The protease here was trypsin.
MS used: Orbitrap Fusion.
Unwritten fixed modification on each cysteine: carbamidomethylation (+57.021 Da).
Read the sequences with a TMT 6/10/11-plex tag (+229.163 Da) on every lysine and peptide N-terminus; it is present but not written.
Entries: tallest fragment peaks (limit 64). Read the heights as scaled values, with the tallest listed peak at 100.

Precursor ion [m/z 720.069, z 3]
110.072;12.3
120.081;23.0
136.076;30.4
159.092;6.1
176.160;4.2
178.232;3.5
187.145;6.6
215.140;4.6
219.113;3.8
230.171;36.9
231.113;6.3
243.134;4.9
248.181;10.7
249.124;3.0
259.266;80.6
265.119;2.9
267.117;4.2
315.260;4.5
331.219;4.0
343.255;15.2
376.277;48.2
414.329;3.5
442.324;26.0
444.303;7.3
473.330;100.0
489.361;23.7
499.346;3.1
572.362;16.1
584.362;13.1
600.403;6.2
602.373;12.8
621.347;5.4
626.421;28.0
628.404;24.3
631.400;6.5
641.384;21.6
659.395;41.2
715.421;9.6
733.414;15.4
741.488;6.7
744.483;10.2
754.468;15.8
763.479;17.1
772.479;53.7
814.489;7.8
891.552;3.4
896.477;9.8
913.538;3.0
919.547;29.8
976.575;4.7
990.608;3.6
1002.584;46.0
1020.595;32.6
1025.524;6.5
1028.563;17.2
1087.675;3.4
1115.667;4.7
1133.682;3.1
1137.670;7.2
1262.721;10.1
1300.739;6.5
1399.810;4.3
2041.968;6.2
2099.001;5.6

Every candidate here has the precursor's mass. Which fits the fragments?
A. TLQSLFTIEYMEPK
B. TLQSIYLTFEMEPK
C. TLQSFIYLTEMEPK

A, TLQSLFTIEYMEPK.

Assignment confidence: 0.99
What each peak is: y1 376.277 | y2 473.330 | y3 602.373 | y4 733.414 | y5 896.477 | y6 1025.524 | b1 331.219 | b2 444.303 | b3 572.362 | b4 659.395 | b5 772.479 | b6 919.547 | b7 1020.595 | b8 1133.682 | b9 1262.721 | y3-H2O 584.362 | b4-H2O 641.384 | b5-H2O 754.468 | b7-H2O 1002.584 | b8-H2O 1115.667 | a4 631.400 | a5 744.483 | a6 891.552 | int. TI-CO 187.145 | int. TI 215.140 | int. FT-H2O 231.113 | int. IE 243.134 | int. FT 249.124 | immonium F 120.081 | immonium Y 136.076 | intact tag 230.171